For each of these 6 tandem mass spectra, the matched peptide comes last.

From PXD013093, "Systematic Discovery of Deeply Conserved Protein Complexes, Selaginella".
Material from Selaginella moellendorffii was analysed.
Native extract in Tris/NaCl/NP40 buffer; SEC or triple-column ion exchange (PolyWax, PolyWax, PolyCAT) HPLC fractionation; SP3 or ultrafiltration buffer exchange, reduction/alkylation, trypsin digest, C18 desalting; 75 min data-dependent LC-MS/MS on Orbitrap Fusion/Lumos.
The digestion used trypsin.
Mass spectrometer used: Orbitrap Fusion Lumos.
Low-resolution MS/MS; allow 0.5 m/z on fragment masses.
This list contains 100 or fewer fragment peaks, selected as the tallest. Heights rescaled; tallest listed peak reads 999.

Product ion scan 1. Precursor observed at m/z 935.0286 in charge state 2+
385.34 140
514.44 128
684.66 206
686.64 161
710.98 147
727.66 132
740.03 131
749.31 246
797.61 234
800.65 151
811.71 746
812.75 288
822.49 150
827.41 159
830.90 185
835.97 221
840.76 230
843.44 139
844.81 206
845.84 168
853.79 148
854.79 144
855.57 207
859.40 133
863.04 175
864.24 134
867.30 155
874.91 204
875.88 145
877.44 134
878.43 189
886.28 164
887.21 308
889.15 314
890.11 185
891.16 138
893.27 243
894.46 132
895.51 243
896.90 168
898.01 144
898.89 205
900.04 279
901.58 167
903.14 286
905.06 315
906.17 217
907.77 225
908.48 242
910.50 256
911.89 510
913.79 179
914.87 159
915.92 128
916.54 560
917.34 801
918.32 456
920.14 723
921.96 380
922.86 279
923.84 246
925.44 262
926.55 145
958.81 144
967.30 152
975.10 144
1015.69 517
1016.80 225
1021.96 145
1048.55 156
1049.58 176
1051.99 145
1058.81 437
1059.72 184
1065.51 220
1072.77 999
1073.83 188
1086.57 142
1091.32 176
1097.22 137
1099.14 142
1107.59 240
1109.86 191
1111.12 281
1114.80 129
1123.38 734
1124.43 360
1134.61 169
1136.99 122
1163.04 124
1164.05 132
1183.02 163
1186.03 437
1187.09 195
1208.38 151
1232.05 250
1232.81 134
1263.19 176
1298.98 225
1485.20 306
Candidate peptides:
1) IDALSAILGGFPSLEPLR | 0.99
Modifications: none | Source protein: Hyccin (SELMODRAFT_33879, D8R6S1) | Organism: Selaginella moellendorffii
Peak identities:
1072.77  y10
811.71  y7
1015.69  y9
911.89  b10
1058.81  b11
1186.03  y11
1485.20  b15
812.75  y7 isotope
797.61  b8
1298.98  y12
1016.80  y9 isotope
684.66  b7
1187.09  y11 isotope
1073.83  y10 isotope
1059.72  b11 isotope
958.81  y8
385.34  y3 or a4
514.44  y4

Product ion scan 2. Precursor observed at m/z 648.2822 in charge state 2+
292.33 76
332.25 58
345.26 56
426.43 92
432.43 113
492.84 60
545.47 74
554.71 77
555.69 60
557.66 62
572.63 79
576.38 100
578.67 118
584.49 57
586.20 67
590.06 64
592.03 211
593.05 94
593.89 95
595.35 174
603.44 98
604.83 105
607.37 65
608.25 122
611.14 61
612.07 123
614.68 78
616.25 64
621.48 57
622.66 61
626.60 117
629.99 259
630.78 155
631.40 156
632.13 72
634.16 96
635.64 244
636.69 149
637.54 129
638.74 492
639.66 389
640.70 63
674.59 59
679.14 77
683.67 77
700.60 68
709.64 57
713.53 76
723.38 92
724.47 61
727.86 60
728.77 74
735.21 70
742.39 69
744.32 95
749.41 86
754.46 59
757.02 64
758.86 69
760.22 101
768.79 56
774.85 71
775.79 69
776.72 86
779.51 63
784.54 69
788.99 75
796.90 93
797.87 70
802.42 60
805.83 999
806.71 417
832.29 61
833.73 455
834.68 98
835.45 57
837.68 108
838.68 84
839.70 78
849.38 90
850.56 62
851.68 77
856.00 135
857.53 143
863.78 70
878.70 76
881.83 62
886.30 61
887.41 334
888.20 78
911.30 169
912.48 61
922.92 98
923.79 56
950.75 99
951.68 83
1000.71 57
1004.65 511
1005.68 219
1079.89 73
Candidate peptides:
1) YQFDFADDFK | 0.90
Modifications: none | Source protein: Clu domain-containing protein (SELMODRAFT_442673, D8RV76) | Organism: Selaginella moellendorffii
Peak identities:
1004.65  y8
887.41  b7
1005.68  y8 isotope
595.35  y5
857.53  y7
292.33  b2
742.39  y6
754.46  b6-H2O

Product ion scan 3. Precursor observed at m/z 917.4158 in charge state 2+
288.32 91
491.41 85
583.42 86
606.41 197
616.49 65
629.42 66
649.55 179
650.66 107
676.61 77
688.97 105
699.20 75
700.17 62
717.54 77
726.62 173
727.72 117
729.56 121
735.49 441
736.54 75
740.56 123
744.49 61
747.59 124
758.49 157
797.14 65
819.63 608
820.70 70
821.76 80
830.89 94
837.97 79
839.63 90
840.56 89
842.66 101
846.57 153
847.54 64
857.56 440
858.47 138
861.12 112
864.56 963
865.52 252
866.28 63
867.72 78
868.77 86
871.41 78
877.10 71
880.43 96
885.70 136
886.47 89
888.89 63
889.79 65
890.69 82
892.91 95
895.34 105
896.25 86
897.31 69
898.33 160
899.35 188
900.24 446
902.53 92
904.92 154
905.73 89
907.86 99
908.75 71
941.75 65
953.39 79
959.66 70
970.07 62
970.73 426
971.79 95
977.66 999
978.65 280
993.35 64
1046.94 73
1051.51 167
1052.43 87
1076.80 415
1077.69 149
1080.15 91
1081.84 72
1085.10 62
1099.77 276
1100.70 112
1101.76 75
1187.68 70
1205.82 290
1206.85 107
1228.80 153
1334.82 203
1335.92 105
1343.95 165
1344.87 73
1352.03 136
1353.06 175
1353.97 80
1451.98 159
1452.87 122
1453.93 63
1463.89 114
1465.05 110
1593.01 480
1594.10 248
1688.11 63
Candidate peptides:
1) LQEEEEVLEEDSQEK | 0.99
Modifications: none | Source protein: Uncharacterized protein (SELMODRAFT_429182, D8T5B0) | Organism: Selaginella moellendorffii
Peak identities:
977.66  y8
864.56  y7
1593.01  y13
735.49  y6
857.56  b7
970.73  b8
1076.80  y9
1205.82  y10
978.65  y8 isotope
1099.77  b9
865.52  y7 isotope
1594.10  y13 isotope
1334.82  y11
606.41  y5
758.49  b6
846.57  y7-H2O
1228.80  b10
1077.69  y9 isotope
858.47  b7 isotope
740.56  b6-H2O
1463.89  y12
1100.70  b9 isotope
861.12  y14++
1465.05  y12 isotope
1206.85  y10 isotope
1335.92  y11 isotope
971.79  b8 isotope
839.63  b7-H2O
491.41  y4
717.54  y6-H2O
736.54  y6 isotope
1081.84  b9-H2O
959.66  y8-H2O
1187.68  y10-H2O
629.42  b5
797.14  y13++
1688.11  b14

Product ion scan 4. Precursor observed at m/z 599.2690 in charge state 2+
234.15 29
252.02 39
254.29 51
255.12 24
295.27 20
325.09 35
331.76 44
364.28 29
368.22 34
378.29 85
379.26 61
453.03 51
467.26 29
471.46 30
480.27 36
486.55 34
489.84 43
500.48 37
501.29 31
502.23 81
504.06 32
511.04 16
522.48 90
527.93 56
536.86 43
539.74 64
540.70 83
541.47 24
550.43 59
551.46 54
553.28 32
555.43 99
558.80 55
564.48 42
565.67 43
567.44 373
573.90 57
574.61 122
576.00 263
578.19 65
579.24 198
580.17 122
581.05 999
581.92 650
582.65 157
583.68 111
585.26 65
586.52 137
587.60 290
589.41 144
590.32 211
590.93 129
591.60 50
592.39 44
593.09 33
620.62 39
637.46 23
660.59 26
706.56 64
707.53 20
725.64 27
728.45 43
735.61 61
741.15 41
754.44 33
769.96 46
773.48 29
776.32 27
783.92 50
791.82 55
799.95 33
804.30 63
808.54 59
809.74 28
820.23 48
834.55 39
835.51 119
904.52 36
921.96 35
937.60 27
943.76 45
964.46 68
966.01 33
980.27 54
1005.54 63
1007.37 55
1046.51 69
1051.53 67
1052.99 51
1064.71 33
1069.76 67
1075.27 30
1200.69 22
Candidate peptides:
1) KM(ox)SEVDEESK | 0.90
Modifications: oxidation on M2
Peak identities:
589.41  y5-H2O
835.51  y7
964.46  b8
904.52  y8-H2O
234.15  y2

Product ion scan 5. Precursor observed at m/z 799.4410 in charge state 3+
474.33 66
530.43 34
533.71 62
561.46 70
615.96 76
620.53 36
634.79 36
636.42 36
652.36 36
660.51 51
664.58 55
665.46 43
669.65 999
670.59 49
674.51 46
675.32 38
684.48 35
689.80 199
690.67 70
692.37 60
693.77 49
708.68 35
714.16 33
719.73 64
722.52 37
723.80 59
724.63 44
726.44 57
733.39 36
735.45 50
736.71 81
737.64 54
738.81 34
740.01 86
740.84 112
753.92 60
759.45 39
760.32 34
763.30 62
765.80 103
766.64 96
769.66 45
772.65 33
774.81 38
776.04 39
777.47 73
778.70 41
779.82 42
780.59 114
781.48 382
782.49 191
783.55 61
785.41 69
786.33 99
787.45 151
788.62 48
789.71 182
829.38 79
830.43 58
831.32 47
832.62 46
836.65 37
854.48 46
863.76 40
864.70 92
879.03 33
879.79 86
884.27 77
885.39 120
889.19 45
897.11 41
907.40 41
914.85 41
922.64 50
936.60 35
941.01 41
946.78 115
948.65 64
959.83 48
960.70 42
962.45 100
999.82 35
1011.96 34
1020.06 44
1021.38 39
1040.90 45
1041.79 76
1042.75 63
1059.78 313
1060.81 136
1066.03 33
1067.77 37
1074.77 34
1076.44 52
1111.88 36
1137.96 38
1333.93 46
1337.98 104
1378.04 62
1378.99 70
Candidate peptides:
1) EQSFIIDLLPPAIVADLSDIAR | 0.90
Modifications: none
Peak identities:
669.65  y13++
1059.78  b9
789.71  y7
1060.81  b9 isotope
946.78  b8
1337.98  y13
962.45  b18++
561.46  y5
959.83  y9
674.51  y6

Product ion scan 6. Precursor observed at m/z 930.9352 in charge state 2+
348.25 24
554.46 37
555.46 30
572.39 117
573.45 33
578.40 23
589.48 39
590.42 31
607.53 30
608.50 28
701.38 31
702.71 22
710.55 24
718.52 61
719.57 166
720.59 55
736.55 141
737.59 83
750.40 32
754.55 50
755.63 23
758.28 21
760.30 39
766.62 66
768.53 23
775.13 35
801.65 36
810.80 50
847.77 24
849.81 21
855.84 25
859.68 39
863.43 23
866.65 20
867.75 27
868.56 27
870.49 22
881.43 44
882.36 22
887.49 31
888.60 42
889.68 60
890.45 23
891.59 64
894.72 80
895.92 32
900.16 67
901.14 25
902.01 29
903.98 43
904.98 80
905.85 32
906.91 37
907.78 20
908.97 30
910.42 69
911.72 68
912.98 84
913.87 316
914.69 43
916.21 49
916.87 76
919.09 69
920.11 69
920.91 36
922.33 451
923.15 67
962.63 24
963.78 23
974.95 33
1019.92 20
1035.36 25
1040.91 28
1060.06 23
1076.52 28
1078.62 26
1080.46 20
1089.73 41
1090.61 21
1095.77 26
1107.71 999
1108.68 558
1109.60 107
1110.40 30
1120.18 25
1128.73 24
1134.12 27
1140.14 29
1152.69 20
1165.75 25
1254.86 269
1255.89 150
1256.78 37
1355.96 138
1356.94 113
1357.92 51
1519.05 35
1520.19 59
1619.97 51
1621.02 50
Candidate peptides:
1) QLTYTFPEDSTTSSGAR | 0.99
Modifications: none
Peak identities:
1107.71  y11
1108.68  y11 isotope
922.33  precursor-H2O++
1254.86  y12
1255.89  y12 isotope
736.55  b6-H2O
1355.96  y13
1356.94  y13 isotope
766.62  y8
1619.97  y15
1621.02  y15 isotope
754.55  b6
1089.73  y11-H2O
589.48  b5-H2O
607.53  b5
1078.62  b9-NH3
1095.77  b9
1165.75  b10-NH3
962.63  b8-H2O
578.40  y6
755.63  b6 isotope